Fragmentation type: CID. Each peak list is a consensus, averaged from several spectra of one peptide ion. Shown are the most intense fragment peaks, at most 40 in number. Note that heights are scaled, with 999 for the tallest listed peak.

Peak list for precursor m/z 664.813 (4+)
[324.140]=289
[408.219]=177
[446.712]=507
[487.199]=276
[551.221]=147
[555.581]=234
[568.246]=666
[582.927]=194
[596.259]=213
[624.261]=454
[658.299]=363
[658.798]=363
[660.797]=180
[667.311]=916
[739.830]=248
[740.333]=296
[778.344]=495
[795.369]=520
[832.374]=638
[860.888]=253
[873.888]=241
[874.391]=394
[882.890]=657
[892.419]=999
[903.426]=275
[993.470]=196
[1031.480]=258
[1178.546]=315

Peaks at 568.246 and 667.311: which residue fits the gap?
The gap comes to 99.065. The residue that fits is valine (V), residue mass 99.068.

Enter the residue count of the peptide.
Number of residues: 21.

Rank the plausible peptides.
1. WHYHWASPLHYANTPQVC(cam)NFK (99%)

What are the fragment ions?
324.14 -> b2; 408.22 -> y3; 446.71 -> y7++; 487.20 -> b3; 551.22 -> y4-NH3; 568.25 -> y4; 596.26 -> a4; 624.26 -> b4; 658.30 -> b10++; 658.80 -> b10++ iso1; 667.31 -> y5; 739.83 -> b11++; 740.33 -> b11++ iso1; 778.34 -> y19+++; 795.37 -> y6; 832.37 -> b13++; 873.89 -> b14-H2O++; 874.39 -> b14-NH3++; 882.89 -> b14++; 892.42 -> y7; 993.47 -> y8; 1178.55 -> b9

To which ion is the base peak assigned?
You are looking at y7 at m/z 892.419, which corresponds to the last 7 residues (PQVCNFK), charge 1+.

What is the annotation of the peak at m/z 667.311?
The m/z 667.311 peak is y5, meaning the last 5 residues (VCNFK), charge 1+.

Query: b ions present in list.
b2, b3, b4, b9, b10, b11, b13 and b14.